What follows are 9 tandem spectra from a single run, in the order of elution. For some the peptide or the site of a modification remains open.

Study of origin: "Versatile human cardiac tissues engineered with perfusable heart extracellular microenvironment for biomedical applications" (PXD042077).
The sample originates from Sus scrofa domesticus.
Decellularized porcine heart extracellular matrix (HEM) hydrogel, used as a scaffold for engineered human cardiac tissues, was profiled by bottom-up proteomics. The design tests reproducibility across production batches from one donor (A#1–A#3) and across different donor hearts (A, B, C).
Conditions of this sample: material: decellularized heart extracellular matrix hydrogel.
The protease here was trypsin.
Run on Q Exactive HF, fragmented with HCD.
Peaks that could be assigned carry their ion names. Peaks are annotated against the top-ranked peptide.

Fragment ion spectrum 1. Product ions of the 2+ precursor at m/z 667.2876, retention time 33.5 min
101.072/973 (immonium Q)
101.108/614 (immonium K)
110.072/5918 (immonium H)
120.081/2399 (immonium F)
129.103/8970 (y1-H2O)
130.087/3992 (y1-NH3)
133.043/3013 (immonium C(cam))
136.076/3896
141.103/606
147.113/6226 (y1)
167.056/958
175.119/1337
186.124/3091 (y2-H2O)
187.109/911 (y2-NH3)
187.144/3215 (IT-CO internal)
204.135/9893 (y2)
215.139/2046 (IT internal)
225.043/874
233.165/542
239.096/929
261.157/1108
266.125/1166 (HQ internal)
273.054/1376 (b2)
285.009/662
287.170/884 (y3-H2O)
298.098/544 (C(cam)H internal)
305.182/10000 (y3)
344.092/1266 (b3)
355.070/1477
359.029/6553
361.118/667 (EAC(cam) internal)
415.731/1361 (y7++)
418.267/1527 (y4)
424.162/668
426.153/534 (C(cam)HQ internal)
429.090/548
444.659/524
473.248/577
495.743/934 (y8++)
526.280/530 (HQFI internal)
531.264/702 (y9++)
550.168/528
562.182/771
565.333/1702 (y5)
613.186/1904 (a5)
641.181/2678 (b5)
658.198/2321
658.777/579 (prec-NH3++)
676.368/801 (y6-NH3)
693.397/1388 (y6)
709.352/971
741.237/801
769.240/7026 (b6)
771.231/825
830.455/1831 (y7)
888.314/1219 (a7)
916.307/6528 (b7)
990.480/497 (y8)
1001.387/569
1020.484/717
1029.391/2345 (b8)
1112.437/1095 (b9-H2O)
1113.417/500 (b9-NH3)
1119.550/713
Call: C(pyrocam)EAC(cam)HQFITGK (75%)

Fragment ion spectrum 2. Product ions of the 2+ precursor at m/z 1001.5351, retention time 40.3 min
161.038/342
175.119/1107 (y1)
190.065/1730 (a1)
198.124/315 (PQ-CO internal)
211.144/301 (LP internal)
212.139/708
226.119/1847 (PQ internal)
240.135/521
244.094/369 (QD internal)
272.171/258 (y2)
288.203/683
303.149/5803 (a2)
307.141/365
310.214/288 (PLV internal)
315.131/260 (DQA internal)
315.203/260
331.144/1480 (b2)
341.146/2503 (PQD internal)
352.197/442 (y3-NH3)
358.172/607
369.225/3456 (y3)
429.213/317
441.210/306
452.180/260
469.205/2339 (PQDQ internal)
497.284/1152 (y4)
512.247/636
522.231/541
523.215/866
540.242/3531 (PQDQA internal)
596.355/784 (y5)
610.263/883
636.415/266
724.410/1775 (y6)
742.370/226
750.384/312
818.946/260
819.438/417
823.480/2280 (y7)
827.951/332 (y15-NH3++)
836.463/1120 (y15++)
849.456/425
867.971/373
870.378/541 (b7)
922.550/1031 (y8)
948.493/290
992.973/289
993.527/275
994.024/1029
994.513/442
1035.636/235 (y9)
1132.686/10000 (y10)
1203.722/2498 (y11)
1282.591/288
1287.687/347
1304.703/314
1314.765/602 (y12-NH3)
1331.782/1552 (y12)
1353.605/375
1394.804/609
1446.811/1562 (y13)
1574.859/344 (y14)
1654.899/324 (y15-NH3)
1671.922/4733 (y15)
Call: (cam)-C(cam)LPQDQAPLVVQVQPPR (65%)

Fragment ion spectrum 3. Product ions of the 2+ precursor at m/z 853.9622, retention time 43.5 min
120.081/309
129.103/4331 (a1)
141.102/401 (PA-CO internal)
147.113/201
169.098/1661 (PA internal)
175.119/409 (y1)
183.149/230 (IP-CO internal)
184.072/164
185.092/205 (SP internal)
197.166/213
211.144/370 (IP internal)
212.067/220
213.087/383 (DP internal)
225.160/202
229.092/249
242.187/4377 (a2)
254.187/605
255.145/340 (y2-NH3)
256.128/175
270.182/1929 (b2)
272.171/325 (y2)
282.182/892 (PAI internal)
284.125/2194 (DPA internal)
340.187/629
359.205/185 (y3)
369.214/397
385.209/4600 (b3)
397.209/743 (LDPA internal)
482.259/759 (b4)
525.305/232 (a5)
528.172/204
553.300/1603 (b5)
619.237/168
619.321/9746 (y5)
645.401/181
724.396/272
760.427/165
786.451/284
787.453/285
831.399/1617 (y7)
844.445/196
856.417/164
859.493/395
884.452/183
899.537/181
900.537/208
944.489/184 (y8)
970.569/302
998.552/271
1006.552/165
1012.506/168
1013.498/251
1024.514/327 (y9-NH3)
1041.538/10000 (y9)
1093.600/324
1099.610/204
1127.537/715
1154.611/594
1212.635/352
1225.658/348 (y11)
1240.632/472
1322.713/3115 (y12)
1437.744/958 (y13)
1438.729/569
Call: (cam)-VLDPAIPIPDPYSPR (75%)

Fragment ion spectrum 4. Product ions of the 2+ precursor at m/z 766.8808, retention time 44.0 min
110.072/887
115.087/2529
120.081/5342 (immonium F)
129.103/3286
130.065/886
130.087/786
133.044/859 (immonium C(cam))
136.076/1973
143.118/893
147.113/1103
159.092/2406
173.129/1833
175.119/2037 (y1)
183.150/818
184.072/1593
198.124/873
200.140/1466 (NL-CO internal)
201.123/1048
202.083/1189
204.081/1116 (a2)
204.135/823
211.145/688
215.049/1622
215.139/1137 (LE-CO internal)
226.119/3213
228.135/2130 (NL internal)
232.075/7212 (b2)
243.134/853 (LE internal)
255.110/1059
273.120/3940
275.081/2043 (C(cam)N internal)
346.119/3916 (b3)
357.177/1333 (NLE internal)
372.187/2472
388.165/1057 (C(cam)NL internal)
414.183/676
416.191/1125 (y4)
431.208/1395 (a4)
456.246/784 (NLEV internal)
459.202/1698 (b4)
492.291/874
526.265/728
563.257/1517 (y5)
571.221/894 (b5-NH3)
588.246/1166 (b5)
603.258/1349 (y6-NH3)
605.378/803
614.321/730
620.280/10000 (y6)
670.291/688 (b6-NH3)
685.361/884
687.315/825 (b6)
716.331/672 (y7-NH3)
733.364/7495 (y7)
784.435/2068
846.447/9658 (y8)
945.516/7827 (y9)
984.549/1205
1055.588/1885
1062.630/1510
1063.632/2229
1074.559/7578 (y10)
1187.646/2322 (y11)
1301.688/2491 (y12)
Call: AC(cam)NLEVILGFD(-h2o)GSR (80%); else AC(cam)NLEVILGFDGS(-h2o)R (10%)

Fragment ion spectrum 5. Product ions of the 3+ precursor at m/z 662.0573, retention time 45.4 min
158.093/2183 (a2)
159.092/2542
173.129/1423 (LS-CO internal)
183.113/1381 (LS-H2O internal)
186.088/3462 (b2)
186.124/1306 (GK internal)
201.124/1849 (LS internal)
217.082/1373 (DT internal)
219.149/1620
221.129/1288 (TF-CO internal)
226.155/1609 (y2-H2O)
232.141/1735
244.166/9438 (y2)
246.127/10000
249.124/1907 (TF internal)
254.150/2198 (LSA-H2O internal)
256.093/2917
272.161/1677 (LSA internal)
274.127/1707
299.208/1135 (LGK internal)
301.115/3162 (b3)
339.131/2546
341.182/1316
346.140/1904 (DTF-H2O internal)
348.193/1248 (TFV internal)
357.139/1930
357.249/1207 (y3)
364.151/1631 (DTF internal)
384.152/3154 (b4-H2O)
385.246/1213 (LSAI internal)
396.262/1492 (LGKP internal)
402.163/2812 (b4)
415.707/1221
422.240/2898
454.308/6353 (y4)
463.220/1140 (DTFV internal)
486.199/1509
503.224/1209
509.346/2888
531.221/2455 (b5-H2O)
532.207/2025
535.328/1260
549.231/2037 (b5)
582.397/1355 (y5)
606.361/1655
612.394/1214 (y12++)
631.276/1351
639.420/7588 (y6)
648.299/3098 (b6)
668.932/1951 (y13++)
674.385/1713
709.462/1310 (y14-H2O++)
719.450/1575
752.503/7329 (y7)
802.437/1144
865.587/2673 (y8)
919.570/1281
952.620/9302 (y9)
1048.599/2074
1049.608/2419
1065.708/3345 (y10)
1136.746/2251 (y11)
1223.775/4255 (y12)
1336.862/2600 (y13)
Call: (cam)-AGDTFVLSAISILGKPLPK (70%)

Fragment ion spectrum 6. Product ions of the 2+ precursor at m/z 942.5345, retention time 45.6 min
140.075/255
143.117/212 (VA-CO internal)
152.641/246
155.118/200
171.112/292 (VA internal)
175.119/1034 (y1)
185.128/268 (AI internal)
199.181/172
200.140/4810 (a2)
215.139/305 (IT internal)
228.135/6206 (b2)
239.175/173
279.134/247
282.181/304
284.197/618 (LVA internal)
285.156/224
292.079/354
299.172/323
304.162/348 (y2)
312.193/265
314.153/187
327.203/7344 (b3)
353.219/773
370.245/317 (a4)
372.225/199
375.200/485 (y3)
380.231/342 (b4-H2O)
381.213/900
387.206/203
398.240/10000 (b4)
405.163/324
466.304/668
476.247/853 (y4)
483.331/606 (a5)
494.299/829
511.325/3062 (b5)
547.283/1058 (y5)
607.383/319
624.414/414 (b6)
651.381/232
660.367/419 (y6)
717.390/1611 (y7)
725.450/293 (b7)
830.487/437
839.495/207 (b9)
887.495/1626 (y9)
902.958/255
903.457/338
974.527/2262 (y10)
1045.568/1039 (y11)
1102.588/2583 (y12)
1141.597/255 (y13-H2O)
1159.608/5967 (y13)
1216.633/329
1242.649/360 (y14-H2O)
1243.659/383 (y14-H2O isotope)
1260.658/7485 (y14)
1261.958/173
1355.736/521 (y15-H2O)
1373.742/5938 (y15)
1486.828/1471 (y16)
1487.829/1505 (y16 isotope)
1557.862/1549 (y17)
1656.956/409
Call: (cam)-GLVAIITGGASGLGLATAER (65%)

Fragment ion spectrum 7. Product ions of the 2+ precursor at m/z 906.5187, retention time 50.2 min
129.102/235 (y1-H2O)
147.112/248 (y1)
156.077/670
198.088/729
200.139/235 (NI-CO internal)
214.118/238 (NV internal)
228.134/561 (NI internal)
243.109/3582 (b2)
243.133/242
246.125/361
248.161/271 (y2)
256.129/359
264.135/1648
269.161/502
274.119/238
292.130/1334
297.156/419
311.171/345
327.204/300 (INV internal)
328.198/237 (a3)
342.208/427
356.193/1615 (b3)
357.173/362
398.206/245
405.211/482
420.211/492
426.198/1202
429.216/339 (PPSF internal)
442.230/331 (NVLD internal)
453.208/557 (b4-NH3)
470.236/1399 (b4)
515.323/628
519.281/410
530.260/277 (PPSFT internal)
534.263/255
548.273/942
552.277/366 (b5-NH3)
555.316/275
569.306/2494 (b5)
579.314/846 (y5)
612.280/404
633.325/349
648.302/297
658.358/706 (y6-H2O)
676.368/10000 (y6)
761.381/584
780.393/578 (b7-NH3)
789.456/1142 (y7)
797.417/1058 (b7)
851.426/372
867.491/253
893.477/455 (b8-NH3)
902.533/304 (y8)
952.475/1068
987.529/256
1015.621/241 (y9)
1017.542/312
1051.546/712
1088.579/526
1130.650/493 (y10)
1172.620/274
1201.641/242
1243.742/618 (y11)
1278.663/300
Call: (cam)-ANINVLDLIIPPSFTK (70%)

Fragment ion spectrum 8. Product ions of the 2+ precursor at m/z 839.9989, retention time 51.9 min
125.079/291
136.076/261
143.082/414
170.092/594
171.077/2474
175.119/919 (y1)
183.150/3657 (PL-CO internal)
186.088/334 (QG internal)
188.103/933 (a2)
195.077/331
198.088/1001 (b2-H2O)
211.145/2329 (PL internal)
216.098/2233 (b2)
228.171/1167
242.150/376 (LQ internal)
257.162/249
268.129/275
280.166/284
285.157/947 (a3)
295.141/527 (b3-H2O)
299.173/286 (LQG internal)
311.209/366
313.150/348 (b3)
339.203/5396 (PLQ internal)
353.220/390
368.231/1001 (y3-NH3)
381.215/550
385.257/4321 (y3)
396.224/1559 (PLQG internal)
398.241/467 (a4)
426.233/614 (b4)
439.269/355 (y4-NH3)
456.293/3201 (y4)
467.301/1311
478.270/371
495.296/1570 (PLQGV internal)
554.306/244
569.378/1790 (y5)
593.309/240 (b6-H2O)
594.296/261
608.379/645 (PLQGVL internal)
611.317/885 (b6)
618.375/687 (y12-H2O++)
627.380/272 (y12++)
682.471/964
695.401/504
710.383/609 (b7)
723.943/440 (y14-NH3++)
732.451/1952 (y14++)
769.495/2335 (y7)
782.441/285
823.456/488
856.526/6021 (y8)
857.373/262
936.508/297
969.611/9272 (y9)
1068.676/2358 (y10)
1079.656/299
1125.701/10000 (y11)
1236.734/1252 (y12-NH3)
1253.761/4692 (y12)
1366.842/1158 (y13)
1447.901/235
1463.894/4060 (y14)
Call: (cam)-ASPLQGVLSSLLAPLR (65%)

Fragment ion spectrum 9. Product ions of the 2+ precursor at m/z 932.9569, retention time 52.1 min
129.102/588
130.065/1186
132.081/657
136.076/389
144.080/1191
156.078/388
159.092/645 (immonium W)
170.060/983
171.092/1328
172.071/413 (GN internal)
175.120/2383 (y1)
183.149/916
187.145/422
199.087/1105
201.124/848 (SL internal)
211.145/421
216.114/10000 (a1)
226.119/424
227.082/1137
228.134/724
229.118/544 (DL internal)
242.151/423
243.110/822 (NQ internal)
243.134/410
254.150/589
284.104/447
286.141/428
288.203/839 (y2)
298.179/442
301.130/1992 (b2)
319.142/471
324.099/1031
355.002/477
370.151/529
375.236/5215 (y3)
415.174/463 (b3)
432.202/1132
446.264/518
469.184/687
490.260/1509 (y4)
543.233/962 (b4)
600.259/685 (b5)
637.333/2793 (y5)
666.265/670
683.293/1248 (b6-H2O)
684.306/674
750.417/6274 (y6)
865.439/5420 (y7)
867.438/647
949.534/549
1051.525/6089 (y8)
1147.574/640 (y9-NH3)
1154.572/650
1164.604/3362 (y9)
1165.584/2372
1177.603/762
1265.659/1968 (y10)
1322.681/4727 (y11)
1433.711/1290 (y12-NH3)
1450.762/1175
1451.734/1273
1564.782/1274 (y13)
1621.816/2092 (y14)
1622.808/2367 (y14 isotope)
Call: (cam)-WGNQGTLWDLFDSLR (80%)